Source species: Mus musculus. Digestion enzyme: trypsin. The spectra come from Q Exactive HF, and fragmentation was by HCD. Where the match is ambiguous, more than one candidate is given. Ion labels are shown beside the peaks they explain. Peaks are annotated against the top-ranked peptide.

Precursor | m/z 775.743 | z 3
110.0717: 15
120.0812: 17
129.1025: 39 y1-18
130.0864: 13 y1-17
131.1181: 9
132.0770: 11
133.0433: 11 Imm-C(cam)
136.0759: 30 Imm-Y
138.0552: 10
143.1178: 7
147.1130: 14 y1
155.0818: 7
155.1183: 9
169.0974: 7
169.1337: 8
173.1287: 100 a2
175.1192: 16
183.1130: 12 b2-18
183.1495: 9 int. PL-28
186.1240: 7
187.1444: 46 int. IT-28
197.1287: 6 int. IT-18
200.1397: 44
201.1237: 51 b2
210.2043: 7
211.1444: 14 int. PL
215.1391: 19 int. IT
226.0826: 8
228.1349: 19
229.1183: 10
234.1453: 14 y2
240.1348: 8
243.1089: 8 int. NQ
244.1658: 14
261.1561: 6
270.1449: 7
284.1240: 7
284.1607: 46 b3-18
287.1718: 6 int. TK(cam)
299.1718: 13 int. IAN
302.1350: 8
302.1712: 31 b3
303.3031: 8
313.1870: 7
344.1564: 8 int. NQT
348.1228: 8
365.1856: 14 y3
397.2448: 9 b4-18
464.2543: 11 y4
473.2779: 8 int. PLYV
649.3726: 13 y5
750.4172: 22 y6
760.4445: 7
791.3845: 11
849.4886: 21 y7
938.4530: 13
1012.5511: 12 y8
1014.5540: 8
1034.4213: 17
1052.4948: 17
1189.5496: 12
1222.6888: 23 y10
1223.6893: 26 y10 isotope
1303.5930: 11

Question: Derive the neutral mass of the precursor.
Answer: The m/z less the proton mass (1.00728), all multiplied by 3, is 2324.207 Da.

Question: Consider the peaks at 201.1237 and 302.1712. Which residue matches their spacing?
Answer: With a residue mass of 101.0477, threonine (T) matches the gap of 101.0475.

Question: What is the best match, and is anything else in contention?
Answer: SITIANQTNC(cam)PLYVTK(cam)VMSK (good, 90%)

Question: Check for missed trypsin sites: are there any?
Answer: There are none.